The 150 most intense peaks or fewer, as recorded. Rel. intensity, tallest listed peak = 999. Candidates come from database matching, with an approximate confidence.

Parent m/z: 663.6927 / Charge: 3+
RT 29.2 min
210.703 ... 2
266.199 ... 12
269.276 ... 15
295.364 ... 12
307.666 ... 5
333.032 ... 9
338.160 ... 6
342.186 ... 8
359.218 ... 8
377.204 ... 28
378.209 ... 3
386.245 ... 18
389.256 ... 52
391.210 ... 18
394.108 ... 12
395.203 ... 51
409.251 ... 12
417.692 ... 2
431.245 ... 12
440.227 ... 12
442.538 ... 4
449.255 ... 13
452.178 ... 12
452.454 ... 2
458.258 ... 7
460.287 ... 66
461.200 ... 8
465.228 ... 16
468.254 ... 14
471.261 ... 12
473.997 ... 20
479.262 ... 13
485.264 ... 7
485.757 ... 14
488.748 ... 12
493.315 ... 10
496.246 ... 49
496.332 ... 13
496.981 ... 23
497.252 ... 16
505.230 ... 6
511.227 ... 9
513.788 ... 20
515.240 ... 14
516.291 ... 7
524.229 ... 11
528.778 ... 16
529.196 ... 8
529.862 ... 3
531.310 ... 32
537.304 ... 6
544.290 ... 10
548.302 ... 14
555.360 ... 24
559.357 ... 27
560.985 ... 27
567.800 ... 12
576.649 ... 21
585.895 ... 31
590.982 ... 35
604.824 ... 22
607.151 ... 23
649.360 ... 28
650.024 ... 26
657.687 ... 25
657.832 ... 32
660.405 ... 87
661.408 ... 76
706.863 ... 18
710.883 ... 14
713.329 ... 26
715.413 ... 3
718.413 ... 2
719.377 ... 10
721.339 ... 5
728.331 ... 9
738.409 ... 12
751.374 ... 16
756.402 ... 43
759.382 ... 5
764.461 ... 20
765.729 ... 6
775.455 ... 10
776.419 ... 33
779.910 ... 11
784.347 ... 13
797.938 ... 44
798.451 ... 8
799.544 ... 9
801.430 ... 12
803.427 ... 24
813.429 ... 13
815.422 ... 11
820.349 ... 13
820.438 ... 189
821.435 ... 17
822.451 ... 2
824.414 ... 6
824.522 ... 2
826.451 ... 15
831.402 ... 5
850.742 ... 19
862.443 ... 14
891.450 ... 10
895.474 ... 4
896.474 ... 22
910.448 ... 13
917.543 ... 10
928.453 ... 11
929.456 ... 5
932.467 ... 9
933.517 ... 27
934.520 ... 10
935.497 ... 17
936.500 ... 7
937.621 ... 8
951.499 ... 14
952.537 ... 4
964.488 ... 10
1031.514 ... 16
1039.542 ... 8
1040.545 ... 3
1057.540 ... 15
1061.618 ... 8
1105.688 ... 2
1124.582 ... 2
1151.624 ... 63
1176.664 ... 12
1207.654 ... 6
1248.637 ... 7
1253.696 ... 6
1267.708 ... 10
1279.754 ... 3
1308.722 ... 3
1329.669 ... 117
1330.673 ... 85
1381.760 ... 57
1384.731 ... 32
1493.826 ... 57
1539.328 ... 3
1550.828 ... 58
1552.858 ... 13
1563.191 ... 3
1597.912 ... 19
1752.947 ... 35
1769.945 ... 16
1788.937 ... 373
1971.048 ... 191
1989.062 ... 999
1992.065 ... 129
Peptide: SLH(+57.02)TLFGDKLC(+57.02)TVATLR, probability 0.50 / (+57.02)-SLHTLFGDKLC(+57.02)TVATLR, probability 0.40
These differ only in where the modification sits.
Source protein: Albumin (ALB, P02768) | Position in protein: 89-105
Annotated peaks, taking the likeliest candidate: 389.256 y3, 395.203 b3, 458.258 y8-H2O 2+, 460.287 y4, 468.254 a4, 496.246 b4, 497.252 b4 M+1, 528.778 b9 2+, 531.310 y9 2+, 559.357 y5, 657.687 p-H2O 3+, 660.405 y6, 661.408 y6 M+1, 706.863 b12-H2O 2+, 738.409 y13-H2O 2+, 756.402 b6, 797.938 y14 2+, 813.429 b7, 820.438 y7, 821.435 y7 M+1, 910.448 b8-H2O, 928.453 b8, 929.456 b8 M+1, 933.517 y8, 934.520 y8 M+1, 951.499 y16 2+, 1039.542 b9-NH3, 1040.545 b9-NH3 M+1, 1061.618 y9, 1151.624 b10-H2O, 1176.664 y10, 1329.669 b11, 1330.673 b11 M+1, 1493.826 y13, 1788.937 y15, 1989.062 p

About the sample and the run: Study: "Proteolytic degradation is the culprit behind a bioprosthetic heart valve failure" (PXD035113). The sample derives from Homo sapiens. For digestion, trypsin was used. Instrument used: maXis.